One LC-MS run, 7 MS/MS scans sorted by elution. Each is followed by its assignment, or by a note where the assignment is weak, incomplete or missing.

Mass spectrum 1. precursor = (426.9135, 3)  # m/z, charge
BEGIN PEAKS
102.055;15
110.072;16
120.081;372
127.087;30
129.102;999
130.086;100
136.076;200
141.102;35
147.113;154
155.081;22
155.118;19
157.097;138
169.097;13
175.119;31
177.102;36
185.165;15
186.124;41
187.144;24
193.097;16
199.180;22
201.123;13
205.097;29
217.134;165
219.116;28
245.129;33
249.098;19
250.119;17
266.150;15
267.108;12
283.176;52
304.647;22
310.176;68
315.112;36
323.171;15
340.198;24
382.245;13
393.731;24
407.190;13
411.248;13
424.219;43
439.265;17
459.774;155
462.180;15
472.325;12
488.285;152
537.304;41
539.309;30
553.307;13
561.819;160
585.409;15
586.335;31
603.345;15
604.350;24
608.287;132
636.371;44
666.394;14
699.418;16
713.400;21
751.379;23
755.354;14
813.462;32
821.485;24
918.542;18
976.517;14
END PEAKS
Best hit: GVFGPK[+57.0215]VINYK, 0.75
Observed mass: 1277.719 Da
Matched peaks:
imm F 120.081
internal GP-CO 127.087
a2 129.102
y1-NH3 130.086
imm Y 136.076
y1 147.113
internal GP 155.081
b2 157.097
internal FG-CO 177.102
internal FG 205.097
internal PK[+57.0215] 283.176
y2 310.176
internal GPK[+57.0215] 340.198
internal PK[+57.0215]V 382.245
y3-NH3 407.190
y6 2+ 411.248
y3 424.219
internal GPK[+57.0215]V 439.265
y7 2+ 459.774
y8 2+ 488.285
y4 537.304
y9-NH3 2+ 553.307
y9 2+ 561.819
y5 636.371
y6 821.485
y7 918.542

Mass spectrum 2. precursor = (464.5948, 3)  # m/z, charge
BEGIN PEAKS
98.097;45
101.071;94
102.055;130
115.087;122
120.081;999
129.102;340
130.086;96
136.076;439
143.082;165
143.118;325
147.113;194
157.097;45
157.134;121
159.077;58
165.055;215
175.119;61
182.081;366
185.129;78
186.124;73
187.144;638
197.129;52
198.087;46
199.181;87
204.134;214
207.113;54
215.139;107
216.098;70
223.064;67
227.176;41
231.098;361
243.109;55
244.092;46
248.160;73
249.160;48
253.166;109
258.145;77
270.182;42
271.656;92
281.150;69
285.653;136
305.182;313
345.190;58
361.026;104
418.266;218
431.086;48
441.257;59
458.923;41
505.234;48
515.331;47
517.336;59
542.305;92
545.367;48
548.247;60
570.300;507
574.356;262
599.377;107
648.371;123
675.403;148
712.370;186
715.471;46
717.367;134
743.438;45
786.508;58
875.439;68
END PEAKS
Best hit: [+57.0215]-IRNEFTGVLTGK, 0.60
Observed mass: 1390.763 Da
Matched peaks:
imm E 102.055
imm F 120.081
y1-H2O 129.102
y1-NH3 130.086
a1 143.118
y1 147.113
internal GV 157.097
internal TG 159.077
y2-H2O 186.124
internal LT-CO 187.144
internal LT-H2O 197.129
y2 204.134
internal LT 215.139
internal NE-CO 216.098
internal NE 244.092
internal TGV 258.145
internal GVL 270.182
b4 2+ 285.653
y3 305.182
y4 418.266
b3 441.257
y5 517.336
a4 542.305
b4 570.300
y6 574.356
y7 675.403
b5 717.367
b7 875.439

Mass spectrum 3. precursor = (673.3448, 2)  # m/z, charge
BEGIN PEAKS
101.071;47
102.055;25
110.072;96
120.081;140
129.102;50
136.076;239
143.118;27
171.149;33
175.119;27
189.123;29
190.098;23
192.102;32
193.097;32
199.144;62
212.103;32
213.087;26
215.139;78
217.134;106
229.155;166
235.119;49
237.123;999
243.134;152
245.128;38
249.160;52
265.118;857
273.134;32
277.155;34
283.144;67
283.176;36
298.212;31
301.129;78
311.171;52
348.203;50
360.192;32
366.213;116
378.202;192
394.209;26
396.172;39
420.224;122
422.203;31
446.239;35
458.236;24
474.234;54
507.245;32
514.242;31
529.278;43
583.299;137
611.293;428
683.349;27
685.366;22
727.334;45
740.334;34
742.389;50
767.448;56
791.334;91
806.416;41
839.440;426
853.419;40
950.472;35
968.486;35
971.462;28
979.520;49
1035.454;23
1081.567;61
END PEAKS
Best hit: TYLEPGGVYHPL, 0.99
Modifications: none
Calculated monoisotopic mass: 1344.6714 Da
Bonds covered: 8 of 11
Observed mass: 1344.675 Da
Stretches of unproven order: T1-Y2, G7-V8, P11-L12
Matched peaks:
imm E 102.055
imm H 110.072
imm Y 136.076
internal PGG 212.103
internal LE-CO 215.139
y2 229.155
internal HP 235.119
a2 237.123
internal LE 243.134
internal YL-CO 249.160
b2 265.118
internal YH-CO 273.134
internal YL 277.155
internal YH 301.129
internal PGGV 311.171
y3-H2O 348.203
b3-H2O 360.192
y3 366.213
b3 378.202
y8 2+ 420.224
internal PGGVY 474.234
b4 507.245
y4 529.278
internal PGGVYH 611.293
y6 685.366
y7 742.389
y8 839.440
y9-H2O 950.472
y9 968.486
y10 1081.567

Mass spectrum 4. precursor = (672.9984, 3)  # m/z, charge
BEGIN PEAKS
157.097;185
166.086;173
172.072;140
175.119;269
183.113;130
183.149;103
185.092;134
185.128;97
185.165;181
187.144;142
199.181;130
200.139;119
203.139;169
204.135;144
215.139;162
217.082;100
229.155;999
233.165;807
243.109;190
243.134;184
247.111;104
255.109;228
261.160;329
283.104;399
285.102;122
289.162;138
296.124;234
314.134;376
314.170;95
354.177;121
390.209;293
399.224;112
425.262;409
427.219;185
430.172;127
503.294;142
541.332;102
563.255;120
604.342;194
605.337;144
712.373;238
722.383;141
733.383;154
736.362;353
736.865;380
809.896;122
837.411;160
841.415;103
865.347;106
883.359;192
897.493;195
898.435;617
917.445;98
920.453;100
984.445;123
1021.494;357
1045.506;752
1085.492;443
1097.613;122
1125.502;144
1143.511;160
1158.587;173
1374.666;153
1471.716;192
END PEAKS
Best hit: VGNGAFPSE[+14.0157]VFGETADHIR, 0.65
Observed mass: 2015.973 Da
Matched peaks:
b2 157.097
y1 175.119
internal NGA 243.109
y3 425.262
internal PSE[+14.0157]V 427.219
y6 712.373
y13 2+ 736.362
y13 2+ isotope 736.865
y14 2+ 809.896
y7 841.415
y8 898.435
y9 1045.506
y12 1374.666
y13 1471.716

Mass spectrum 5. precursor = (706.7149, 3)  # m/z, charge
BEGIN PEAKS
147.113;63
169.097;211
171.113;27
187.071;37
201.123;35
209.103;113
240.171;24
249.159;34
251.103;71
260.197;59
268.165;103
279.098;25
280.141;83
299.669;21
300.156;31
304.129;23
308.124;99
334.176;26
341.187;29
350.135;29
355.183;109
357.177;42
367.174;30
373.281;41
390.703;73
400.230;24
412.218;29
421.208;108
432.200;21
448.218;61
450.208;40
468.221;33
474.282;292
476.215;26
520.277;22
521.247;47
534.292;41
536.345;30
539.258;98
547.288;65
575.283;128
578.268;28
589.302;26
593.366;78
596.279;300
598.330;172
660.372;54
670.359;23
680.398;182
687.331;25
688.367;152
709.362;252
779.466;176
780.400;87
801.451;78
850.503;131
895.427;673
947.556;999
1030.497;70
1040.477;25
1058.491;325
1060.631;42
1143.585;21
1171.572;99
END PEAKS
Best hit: unassigned
Observed mass: 2117.123 Da

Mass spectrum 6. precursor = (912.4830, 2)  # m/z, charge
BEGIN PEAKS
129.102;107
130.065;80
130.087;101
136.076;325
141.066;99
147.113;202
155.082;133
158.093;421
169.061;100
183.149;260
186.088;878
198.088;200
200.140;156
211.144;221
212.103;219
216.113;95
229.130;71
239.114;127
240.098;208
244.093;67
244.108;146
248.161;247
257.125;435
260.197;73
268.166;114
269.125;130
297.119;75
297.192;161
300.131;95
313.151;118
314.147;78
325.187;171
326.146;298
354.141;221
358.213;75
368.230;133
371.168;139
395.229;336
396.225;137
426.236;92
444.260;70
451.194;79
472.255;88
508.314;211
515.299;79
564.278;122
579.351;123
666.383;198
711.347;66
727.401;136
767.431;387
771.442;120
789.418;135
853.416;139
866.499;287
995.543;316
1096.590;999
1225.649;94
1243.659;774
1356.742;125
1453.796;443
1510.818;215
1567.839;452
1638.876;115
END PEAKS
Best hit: NAAGGPLFTEVTSALFTK, 0.99
Modifications: none
Calculated monoisotopic mass: 1822.9465 Da
Bonds covered: 16 of 17
Observed mass: 1822.951 Da
Stretches of unproven order: N1-A2
Matched peaks:
y1-H2O 129.102
y1-NH3 130.087
y1 147.113
internal GP 155.082
a2 158.093
b2-NH3 169.061
internal PL-CO 183.149
b2 186.088
internal PL 211.144
internal GGP 212.103
a3 229.130
b3-H2O 239.114
b3-NH3 240.098
y2 248.161
b3 257.125
internal GPL 268.166
b4-NH3 297.119
b4 314.147
internal GGPL 325.187
b5-NH3 354.141
internal PLF 358.213
b5 371.168
y3 395.229
b6-NH3 451.194
y4 508.314
b7-NH3 564.278
y5 579.351
y6 666.383
b8-NH3 711.347
y13 2+ 727.401
y7 767.431
y8 866.499
y9 995.543
y10 1096.590
y11-H2O 1225.649
y11 1243.659
y12 1356.742
y13 1453.796
y14 1510.818
y15 1567.839
y16 1638.876

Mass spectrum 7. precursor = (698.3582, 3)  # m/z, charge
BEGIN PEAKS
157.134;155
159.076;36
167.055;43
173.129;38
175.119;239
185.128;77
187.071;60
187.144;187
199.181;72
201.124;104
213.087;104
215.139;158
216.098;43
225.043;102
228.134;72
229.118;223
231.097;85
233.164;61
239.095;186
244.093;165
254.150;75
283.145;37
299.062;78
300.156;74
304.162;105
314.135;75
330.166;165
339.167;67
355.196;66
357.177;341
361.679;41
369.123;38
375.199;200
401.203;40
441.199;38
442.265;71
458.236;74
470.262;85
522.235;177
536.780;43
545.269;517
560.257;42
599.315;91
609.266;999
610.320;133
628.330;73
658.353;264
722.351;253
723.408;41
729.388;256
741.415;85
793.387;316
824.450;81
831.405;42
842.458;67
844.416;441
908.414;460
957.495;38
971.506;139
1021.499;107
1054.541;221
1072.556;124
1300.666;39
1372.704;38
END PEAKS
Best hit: LN[+0.9840]QIGTLTETLDAISM[+15.9949]AER, 0.70; or LNQ[+0.9840]IGTLTETLDAISM[+15.9949]AER, 0.30
Localization is not certain.
Observed mass: 2092.053 Da
Matched peaks, taking the likeliest candidate:
internal AI-CO 157.134
internal GT 159.076
y1 175.119
internal AI 185.128
internal DA 187.071
internal TL-CO 187.144
a2 201.124
internal TE-H2O 213.087
internal TL 215.139
internal N[+0.9840]Q-CO 216.098
b2 229.118
internal TE 231.097
internal N[+0.9840]Q 244.093
internal LDA 300.156
y2 304.162
internal TLD 330.166
b3-H2O 339.167
b3 357.177
y6 2+ 361.679
y3 375.199
internal TLDA 401.203
a4 442.265
y4-CH4SO 458.236
b4 470.262
y4 522.235
y5-CH4SO 545.269
y5 609.266
b6-H2O 610.320
b6 628.330
y6-CH4SO 658.353
y6 722.351
b7-H2O 723.408
y7-CH4SO 729.388
b7 741.415
y7 793.387
b8-H2O 824.450
b8 842.458
y8-CH4SO 844.416
y8 908.414
y9-CH4SO 957.495
b9 971.506
y9 1021.499
b10-H2O 1054.541
b10 1072.556
b12 1300.666

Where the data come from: Sample conditions: organism: SEM1b microbial consortium (Ruminiclostridium thermocellum, Coprothermobacter proteolyticus, Methanothermobacter thermautotrophicus and others); material: cells from culture; medium: spruce cellulose medium; time: 38 h. The protease here was trypsin. Mass spectrometer Q Exactive, fragmentation HCD.